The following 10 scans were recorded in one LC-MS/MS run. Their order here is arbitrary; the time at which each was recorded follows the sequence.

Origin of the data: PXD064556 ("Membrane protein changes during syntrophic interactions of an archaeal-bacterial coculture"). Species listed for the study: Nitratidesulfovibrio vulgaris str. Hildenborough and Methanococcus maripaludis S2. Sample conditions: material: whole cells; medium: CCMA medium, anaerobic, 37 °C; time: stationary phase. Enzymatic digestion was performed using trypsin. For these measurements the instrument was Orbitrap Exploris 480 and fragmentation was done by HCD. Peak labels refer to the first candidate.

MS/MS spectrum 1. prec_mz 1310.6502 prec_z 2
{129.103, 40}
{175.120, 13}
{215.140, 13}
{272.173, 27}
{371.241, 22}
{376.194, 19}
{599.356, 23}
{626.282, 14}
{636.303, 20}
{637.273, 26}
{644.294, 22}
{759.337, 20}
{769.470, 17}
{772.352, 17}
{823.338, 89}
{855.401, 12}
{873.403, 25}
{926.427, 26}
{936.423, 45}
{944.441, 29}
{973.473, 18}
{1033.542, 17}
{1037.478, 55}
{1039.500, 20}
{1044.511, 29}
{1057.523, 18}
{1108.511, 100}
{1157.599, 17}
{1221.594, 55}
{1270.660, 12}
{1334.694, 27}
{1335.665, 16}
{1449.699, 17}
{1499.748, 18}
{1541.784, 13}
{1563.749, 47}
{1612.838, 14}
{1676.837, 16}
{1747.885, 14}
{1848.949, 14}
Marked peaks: 175.120 -> y1 | 376.194 -> y4 | 637.273 -> y6 | 823.338 -> y8 | 936.423 -> y9 | 1037.478 -> y10 | 1108.511 -> y11 | 1221.594 -> y12 | 1334.694 -> y13 | 1449.699 -> y14 | 1563.749 -> y15 | 1676.837 -> y16 | 1747.885 -> y17 | 1848.949 -> y18 | 644.294 -> b7 | 772.352 -> b8 | 873.403 -> b9 | 944.441 -> b10 | 1057.523 -> b11 | 973.473 -> y10-CH4SO | 1044.511 -> y11-CH4SO | 1157.599 -> y12-CH4SO | 1499.748 -> y15-CH4SO | 1612.838 -> y16-CH4SO | 626.282 -> b7-H2O | 855.401 -> b9-H2O | 926.427 -> b10-H2O | 1039.500 -> b11-H2O | 215.140 -> internal TL
ID: GALDESAQTAINDIIATLGENM[Oxidation]GSGR (confidence 90%)
RT (min): 55.2

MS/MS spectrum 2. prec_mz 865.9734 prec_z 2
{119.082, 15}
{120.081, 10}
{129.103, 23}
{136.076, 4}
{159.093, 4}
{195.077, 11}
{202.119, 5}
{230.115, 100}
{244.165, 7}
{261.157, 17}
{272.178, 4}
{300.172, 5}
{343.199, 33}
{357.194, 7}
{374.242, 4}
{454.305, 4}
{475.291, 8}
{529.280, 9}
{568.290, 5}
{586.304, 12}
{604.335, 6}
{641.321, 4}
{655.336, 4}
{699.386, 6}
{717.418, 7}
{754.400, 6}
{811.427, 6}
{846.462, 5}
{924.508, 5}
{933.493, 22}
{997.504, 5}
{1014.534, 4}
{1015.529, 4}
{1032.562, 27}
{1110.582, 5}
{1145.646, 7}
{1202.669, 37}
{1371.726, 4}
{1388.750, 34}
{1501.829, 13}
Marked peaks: 261.157 -> y2 | 374.242 -> y3 | 475.291 -> y4 | 604.335 -> y5 | 717.418 -> y6 | 846.462 -> y7 | 933.493 -> y8 | 1032.562 -> y9 | 1145.646 -> y10 | 1202.669 -> y11 | 1388.750 -> y12 | 1501.829 -> y13 | 230.115 -> b2 | 343.199 -> b3 | 529.280 -> b4 | 586.304 -> b5 | 699.386 -> b6 | 1014.534 -> b9 | 1015.529 -> y9-NH3 | 1371.726 -> y12-NH3 | 568.290 -> b5-H2O | 997.504 -> b9-NH3 | 1110.582 -> b10-NH3 | 202.119 -> a2 | 272.178 -> internal IW-CO | 300.172 -> internal IW | 357.194 -> internal IWG | 159.093 -> imm W
ID: TQIWGIVSELETIKN (confidence 99%)
RT (min): 46.0

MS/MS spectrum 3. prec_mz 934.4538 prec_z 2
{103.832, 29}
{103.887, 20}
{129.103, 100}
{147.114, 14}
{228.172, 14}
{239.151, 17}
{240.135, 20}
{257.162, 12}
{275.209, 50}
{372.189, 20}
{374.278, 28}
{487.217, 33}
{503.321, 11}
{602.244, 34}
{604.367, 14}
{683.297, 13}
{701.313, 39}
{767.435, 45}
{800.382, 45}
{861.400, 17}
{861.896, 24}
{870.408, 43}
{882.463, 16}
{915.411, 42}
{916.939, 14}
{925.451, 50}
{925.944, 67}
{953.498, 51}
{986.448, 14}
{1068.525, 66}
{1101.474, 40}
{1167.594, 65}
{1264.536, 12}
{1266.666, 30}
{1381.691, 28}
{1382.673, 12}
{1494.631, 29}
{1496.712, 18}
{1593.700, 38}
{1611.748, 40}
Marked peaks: 147.114 -> y1 | 275.209 -> y2 | 374.278 -> y3 | 503.321 -> y4 | 604.367 -> y5 | 767.435 -> y6 | 882.463 -> y7 | 953.498 -> y8 | 1068.525 -> y9 | 1167.594 -> y10 | 1266.666 -> y11 | 1381.691 -> y12 | 1496.712 -> y13 | 1611.748 -> y14 | 870.408 -> y15++ | 257.162 -> b2 | 372.189 -> b3 | 487.217 -> b4 | 602.244 -> b5 | 701.313 -> b6 | 800.382 -> b7 | 915.411 -> b8 | 986.448 -> b9 | 1101.474 -> b10 | 1264.536 -> b11 | 683.297 -> b12++ | 1494.631 -> b13 | 1593.700 -> b14 | 861.400 -> b15++ | 129.103 -> y1-H2O | 861.896 -> y15-NH3++ | 239.151 -> b2-H2O | 240.135 -> b2-NH3 | 925.451 -> precursor-H2O++ | 925.944 -> precursor-NH3++ | 228.172 -> internal VK
ID: KQDDDVVDADYTEVKK (confidence 99%)
RT (min): 14.5

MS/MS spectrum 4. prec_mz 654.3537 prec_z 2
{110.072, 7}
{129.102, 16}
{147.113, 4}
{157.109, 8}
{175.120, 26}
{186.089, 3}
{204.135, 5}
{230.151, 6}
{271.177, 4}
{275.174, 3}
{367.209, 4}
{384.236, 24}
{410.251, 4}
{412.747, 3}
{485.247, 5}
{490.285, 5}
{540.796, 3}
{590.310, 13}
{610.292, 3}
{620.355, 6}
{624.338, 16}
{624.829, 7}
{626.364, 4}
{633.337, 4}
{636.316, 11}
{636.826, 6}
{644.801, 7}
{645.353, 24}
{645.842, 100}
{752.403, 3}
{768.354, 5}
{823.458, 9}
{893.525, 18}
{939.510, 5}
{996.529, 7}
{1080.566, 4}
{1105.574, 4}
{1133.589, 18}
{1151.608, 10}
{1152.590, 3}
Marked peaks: 175.120 -> y1 | 823.458 -> y9 | 1080.566 -> y12 | 1151.608 -> y13 | 485.247 -> b5 | 939.510 -> b11 | 996.529 -> b12 | 1133.589 -> b13 | 157.109 -> y1-H2O | 645.353 -> precursor-H2O++ | 645.842 -> precursor-NH3++ | 110.072 -> imm H
ID: RAAGEAGAAAIGHR (confidence 99%)
RT (min): 7.7

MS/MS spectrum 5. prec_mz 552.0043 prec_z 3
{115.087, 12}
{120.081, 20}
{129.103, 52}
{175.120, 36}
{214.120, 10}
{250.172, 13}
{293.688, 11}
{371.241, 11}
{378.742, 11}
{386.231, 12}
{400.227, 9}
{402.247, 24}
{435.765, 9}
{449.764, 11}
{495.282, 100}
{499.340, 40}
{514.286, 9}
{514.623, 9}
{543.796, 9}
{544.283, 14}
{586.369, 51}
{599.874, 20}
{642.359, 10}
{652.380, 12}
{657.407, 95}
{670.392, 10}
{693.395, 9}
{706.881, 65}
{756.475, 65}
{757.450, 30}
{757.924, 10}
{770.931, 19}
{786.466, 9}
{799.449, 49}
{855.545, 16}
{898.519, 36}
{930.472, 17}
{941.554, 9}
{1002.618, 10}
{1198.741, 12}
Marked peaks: 175.120 -> y1 | 499.340 -> y4 | 250.172 -> y4++ | 586.369 -> y5 | 293.688 -> y5++ | 657.407 -> y6 | 756.475 -> y7 | 378.742 -> y7++ | 855.545 -> y8 | 1002.618 -> y9 | 1198.741 -> y11 | 599.874 -> y11++ | 214.120 -> b2 | 652.380 -> b6 | 799.449 -> b7 | 400.227 -> b7++ | 898.519 -> b8 | 449.764 -> b8++ | 120.081 -> imm F
ID: VNNKPVFVVASPVKR (confidence 99%)
RT (min): 17.4

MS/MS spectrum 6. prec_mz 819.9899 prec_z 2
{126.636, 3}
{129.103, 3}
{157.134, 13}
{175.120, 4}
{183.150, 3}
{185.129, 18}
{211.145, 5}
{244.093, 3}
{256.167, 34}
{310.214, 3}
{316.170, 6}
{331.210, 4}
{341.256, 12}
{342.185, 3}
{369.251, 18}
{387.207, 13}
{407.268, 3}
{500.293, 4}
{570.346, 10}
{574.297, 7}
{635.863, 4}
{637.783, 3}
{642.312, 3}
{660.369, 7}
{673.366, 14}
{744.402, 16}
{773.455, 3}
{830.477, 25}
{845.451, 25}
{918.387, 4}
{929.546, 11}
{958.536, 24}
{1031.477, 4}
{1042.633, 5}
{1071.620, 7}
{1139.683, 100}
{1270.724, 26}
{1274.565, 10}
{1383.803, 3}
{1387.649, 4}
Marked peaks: 175.120 -> y1 | 660.369 -> y6 | 773.455 -> y7 | 830.477 -> y8 | 929.546 -> y9 | 1042.633 -> y10 | 1139.683 -> y11 | 570.346 -> y11++ | 1270.724 -> y12 | 635.863 -> y12++ | 1383.803 -> y13 | 185.129 -> b2 | 256.167 -> b3 | 369.251 -> b4 | 500.293 -> b5 | 157.134 -> a2 | 341.256 -> a4 | 183.150 -> internal PL-CO | 211.145 -> internal PL | 310.214 -> internal PLV | 316.170 -> internal AIM | 342.185 -> internal IMP
ID: ALAIMPLVGIAETLAR (confidence 99%)
Further peaks fit a co-eluting peptide: ALEGGDVEM[Oxidation]LQDLILTAVNEGVR (3+, m/z 820.09): 331.210 -> y3 | 574.297 -> y5 | 642.312 -> b7 | 673.366 -> y6 | 744.402 -> y7 | 845.451 -> y8 | 918.387 -> b9 | 958.536 -> y9 | 1031.477 -> b10 | 1071.620 -> y10 | 1274.565 -> b12 | 1387.649 -> b13
RT (min): 55.9

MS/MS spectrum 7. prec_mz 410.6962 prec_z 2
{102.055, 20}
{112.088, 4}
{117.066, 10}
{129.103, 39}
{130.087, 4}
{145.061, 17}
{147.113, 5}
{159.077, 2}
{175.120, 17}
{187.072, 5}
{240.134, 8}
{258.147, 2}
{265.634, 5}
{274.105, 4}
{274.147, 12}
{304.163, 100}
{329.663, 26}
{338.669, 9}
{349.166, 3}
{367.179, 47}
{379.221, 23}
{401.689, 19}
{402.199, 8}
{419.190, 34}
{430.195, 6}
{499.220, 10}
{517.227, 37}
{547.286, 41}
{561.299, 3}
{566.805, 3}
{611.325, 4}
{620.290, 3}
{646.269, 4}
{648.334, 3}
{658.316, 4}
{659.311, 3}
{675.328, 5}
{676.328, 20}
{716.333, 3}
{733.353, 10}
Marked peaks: 175.120 -> y1 | 304.163 -> y2 | 419.190 -> y3 | 547.286 -> y4 | 274.147 -> y4++ | 676.328 -> y5 | 338.669 -> y5++ | 733.353 -> y6 | 367.179 -> y6++ | 145.061 -> b2 | 274.105 -> b3 | 402.199 -> b4 | 517.227 -> b5 | 646.269 -> b6 | 265.634 -> y4-NH3++ | 658.316 -> y5-H2O | 329.663 -> y5-H2O++ | 499.220 -> b5-H2O | 117.066 -> a2 | 401.689 -> precursor-H2O++ | 159.077 -> internal GE-CO | 187.072 -> internal GE | 240.134 -> internal EK-H2O | 258.147 -> internal EK | 430.195 -> internal GEKD | 102.055 -> imm E | 112.088 -> imm R-NH3
ID: SGEKDER (confidence 99%)
RT (min): 6.6

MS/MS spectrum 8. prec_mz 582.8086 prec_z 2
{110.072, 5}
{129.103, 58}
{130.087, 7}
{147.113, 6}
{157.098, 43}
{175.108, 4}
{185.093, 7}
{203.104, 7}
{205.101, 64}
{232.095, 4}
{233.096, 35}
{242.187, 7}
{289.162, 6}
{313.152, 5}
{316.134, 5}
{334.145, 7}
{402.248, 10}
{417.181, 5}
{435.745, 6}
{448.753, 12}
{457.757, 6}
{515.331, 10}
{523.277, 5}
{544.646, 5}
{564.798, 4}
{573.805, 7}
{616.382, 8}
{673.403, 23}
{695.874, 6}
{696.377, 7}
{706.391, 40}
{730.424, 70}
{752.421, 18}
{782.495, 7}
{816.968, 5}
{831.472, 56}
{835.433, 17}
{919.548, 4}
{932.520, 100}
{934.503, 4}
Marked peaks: 289.162 -> y2 | 402.248 -> y3 | 515.331 -> y4 | 616.382 -> y5 | 673.403 -> y6 | 730.424 -> y7 | 831.472 -> y8 | 932.520 -> y9 | 233.096 -> b2 | 334.145 -> b3 | 457.757 -> y9-H2O++ | 523.277 -> y10-H2O++ | 316.134 -> b3-H2O | 417.181 -> b4-H2O | 205.101 -> a2 | 573.805 -> precursor-H2O++ | 175.108 -> internal TT-CO | 185.093 -> internal TT-H2O | 203.104 -> internal TT
ID: TMTTGGTIINR (confidence 99%)
Further peaks fit a co-eluting peptide: SGSVEPYTAVR (2+, m/z 583.30): 232.095 -> b3 | 706.391 -> y6 | 835.433 -> y7 | 934.503 -> y8
RT (min): 16.0

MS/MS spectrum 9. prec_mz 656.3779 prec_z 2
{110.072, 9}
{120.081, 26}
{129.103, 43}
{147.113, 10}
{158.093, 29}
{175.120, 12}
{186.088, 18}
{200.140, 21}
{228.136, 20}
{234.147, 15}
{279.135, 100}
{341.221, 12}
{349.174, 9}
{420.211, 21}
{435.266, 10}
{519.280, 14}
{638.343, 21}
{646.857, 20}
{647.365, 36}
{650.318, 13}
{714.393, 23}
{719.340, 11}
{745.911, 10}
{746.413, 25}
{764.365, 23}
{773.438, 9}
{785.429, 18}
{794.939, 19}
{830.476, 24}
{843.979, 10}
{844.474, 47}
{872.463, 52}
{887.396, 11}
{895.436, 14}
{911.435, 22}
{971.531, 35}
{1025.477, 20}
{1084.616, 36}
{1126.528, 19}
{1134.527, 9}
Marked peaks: 175.120 -> y1 | 714.393 -> y7 | 785.429 -> y8 | 872.463 -> y9 | 971.531 -> y10 | 1084.616 -> y11 | 228.136 -> b2 | 341.221 -> b3 | 158.093 -> y1-NH3 | 200.140 -> a2 | 647.365 -> precursor-H2O++
ID: QVIVSAGAINSPR (confidence 99%)
Further peaks fit a co-eluting peptide: NATNFNMVADSK (2+, m/z 656.31): 147.113 -> y1 | 186.088 -> b2 | 234.147 -> y2 | 349.174 -> y3 | 420.211 -> y4 | 519.280 -> y5 | 650.318 -> y6 | 764.365 -> y7 | 911.435 -> y8 | 1025.477 -> y9 | 1126.528 -> y10
RT (min): 19.8

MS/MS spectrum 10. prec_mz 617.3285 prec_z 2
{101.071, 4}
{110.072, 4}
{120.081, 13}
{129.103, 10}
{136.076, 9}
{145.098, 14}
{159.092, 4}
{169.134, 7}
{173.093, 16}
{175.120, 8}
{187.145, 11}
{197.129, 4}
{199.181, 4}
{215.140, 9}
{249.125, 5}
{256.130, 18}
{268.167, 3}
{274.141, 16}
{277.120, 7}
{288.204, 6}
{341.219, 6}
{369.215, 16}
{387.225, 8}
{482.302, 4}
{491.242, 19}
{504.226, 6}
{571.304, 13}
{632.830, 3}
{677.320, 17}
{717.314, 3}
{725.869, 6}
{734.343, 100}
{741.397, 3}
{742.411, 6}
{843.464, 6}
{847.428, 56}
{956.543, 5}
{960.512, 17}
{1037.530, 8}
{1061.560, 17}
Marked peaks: 175.120 -> y1 | 491.242 -> y4 | 677.320 -> y5 | 734.343 -> y6 | 847.428 -> y7 | 960.512 -> y8 | 1061.560 -> y9 | 173.093 -> b2 | 274.141 -> b3 | 387.225 -> b4 | 717.314 -> y6-NH3 | 256.130 -> b3-H2O | 369.215 -> b4-H2O | 482.302 -> b5-H2O | 145.098 -> a2 | 187.145 -> internal TL-CO | 197.129 -> internal TL-H2O | 215.140 -> internal TL | 101.071 -> imm Q | 159.092 -> imm W
ID: TATLLGWGMQR (confidence 99%)
RT (min): 32.9